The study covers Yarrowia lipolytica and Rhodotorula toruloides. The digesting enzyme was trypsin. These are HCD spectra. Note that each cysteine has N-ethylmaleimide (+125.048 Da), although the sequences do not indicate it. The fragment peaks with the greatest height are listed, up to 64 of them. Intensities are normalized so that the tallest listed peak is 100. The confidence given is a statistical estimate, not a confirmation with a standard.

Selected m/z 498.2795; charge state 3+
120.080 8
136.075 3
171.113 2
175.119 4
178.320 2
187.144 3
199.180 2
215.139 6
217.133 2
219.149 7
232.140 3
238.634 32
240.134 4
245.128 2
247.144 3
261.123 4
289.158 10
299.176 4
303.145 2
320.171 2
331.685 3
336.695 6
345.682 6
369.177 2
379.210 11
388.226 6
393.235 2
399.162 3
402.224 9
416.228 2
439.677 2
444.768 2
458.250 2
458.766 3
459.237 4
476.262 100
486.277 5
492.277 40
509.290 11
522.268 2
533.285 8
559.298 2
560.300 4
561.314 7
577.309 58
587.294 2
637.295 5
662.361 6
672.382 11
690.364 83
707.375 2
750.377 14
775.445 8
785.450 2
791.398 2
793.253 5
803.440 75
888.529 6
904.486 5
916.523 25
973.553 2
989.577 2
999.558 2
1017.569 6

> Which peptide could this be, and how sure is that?
YRLGAEILTPFGR
Confidence in the match: almost certain
Competing matches: none found

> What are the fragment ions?
- 476.26: y4
- 803.44: b7
- 577.31: y5
- 492.28: precursor-H2O³⁺
- 238.63: y4²⁺
- 916.52: b8
- 379.21: y3
- 509.29: b9²⁺
- 672.38: y6-H2O
- 289.16: y5²⁺
- 402.22: b7²⁺
- 775.45: a7
- 120.08: immonium F
- 561.31: b5
- 888.53: a8
- 1017.57: b9
- 215.14: LT internal
- 345.68: b6²⁺
- 336.70: y6-H2O²⁺
- 175.12: y1
- 459.24: y4-NH3
- 458.77: b8²⁺
- 136.08: immonium Y
- 187.14: LT-CO internal
- 232.14: y2
- 393.24: y7-H2O²⁺
- 458.25: y8-NH3²⁺
- 999.56: b9-H2O
- 989.58: a9
- 217.13: b3²⁺
- 171.11: LG internal
- 245.13: PF internal
- 303.15: b2-NH3
- 320.17: b2
- 559.30: y5-H2O
- 416.23: b3-NH3

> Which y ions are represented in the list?
y1, y2, y3, y4 and y5.